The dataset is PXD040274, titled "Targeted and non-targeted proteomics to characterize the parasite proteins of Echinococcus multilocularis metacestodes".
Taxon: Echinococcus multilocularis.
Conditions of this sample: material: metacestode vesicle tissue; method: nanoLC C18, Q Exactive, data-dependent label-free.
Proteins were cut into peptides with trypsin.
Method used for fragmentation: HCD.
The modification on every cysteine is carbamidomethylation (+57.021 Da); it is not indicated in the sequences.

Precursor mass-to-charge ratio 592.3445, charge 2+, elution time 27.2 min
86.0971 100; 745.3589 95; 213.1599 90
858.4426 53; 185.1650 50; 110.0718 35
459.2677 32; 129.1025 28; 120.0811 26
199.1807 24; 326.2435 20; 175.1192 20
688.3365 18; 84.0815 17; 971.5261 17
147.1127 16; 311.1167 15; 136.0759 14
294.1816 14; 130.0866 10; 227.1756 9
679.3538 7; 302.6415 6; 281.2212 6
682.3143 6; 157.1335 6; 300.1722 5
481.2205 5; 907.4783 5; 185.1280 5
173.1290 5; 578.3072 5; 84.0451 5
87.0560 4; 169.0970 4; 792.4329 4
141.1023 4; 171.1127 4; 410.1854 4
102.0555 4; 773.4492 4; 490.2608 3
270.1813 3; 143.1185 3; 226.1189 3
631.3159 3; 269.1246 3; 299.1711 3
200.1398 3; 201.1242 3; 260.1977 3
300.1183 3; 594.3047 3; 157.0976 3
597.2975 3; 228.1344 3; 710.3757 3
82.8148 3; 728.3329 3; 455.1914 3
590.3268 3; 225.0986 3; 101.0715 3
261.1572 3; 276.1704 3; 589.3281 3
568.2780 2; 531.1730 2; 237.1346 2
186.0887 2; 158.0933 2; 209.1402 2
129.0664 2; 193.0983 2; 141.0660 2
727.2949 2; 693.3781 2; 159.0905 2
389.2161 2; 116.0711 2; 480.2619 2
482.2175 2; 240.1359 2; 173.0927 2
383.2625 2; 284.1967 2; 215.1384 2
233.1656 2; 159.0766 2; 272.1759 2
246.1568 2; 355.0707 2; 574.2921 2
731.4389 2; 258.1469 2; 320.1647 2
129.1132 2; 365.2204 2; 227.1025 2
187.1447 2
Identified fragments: 175.12 = y1 +R, 246.16 = y2 +A, 459.27 = y5 +GGV, 574.29 = y6 +D, 631.32 = y7 +G, 688.34 = y8 +G, 745.36 = y9 +G, 858.44 = y10 +I, 971.53 = y11 +I, 213.16 = b2 +VL, 326.24 = b3 +I, 158.09 = y1-NH3, 728.33 = y9-NH3, 185.17 = a2, 129.10 = GV-CO internal, 143.12 = IG-CO internal, 157.10 = GV internal, 171.11 = IG internal, 199.18 = LI-CO internal, 227.18 = LI internal, 228.13 = IGG internal, 284.20 = IIG internal, 86.10 = immonium L/I, 129.11 = immonium R
Leading candidate: VLIIGGGDGGVAR
Estimated confidence: very strong
Formula: C51H90N16O16
Calculated mass: 1182.6721 Da
Precursor mass error: +2.0 ppm
Intensity explained: 62%
Backbone bonds with an ion: 9 of 12
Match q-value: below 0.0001
Source protein: Spermidine synthase (EmuJ_000485300, A0A068Y3A0)
Location: 85-97
Species: Echinococcus multilocularis
Measured neutral mass: 1182.674 Da
Residues whose order the peaks leave open: V1-L2, G9-V11